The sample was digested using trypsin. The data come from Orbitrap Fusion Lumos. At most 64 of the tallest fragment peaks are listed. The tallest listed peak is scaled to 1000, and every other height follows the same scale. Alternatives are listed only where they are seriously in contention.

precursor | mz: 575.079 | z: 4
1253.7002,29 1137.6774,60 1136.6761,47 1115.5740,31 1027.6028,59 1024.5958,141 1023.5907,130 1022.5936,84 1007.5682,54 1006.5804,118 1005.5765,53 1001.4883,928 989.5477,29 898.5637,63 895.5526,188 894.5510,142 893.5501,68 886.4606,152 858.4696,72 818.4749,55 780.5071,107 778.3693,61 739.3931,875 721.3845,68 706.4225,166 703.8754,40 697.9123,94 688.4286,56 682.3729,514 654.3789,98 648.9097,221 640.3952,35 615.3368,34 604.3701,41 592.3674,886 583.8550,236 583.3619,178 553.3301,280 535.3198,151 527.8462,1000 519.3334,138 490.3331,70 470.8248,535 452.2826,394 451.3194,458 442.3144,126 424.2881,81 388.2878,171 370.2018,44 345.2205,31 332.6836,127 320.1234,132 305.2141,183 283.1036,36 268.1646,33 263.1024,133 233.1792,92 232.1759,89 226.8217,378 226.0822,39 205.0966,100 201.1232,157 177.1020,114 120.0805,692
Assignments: {"y1 +K(tmtpro)": 451.3194, "y2++ +K(tmtpro)": 442.3144, "y3++ +G": 470.8248, "y4++ +N": 527.8462, "y5++ +E": 592.3674, "y6++ +I": 648.9097, "y7++ +D": 706.4225, "b1 +(tmtpro)-F": 452.2826, "b2 +T": 553.3301, "b3 +E": 682.3729, "b4 +G": 739.3931, "b5 +F": 886.4606, "b6 +D": 1001.4883, "y4-NH3++": 519.3334, "y5-H2O++": 583.3619, "y5-NH3++": 583.8550, "y6-NH3++": 640.3952, "y7-NH3++": 697.9123, "b2-H2O": 535.3198, "b4-H2O": 721.3845, "a1": 424.2881, "a3": 654.3789, "a5": 858.4696, "internal-GF-CO": 177.1020, "internal-GF": 205.0966, "internal-FD": 263.1024, "internal-GFD": 320.1234, "internal-GK(tmtpro)": 490.3331, "internal-NGK(tmtpro)": 604.3701, "F immonium": 120.0805, "whole tag": 305.2141}
ID: (tmtpro)-FTEGFDIENGK(tmtpro)K(tmtpro), probability 0.99
Modifications: a TMTpro tag on the N-terminus, a TMTpro tag on K11 and a TMTpro tag on K12
Molecular formula: C86[13C]21H168N18[15N]6O30
Matched intensity: 76%
Neutral mass: 2296.287 Da